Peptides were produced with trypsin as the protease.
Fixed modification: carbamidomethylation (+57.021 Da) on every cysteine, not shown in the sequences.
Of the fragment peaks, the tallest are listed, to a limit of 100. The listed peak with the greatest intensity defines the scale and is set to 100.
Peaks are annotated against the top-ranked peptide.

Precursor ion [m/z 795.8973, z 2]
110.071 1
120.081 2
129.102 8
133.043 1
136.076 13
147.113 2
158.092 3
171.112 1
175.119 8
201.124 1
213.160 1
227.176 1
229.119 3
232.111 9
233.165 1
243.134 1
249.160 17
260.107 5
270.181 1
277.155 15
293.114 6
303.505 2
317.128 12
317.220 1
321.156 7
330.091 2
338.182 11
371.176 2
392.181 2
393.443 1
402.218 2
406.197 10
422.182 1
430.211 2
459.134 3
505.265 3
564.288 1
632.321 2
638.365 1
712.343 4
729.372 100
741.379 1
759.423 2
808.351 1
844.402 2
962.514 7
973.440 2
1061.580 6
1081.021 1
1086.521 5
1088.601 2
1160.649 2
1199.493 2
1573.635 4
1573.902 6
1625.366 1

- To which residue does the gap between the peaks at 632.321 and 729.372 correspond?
  Observed difference: 97.051. Matching residue: proline (P). Residue mass: 97.053.

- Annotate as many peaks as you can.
  y1 +R at 175.119; y3 +CS at 422.182; y5 +PI at 632.321; y6 +P at 729.372; y7 +D at 844.402; y8 +E at 973.440; y9 +L at 1086.521; b2 +LY at 277.155; b3 +E at 406.197; b4 +V at 505.265; y1-NH3 at 158.092; y6-NH3 at 712.343; a2 at 249.160; int(EV-CO) at 201.124; int(VL) at 213.160; int(EV) at 229.119; int(LE) at 243.134; int(YE) at 293.114; int(PIC) at 371.176; int(YEV) at 392.181; Imm-C(cam) at 133.043; Imm-Y at 136.076

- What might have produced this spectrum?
  LYEVLEDPPICSR [99%]

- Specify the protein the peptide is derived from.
  Ctg4a-related (A0A3Q0KGK5), residues 49 to 61.

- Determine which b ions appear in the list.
  b2, b3 and b4.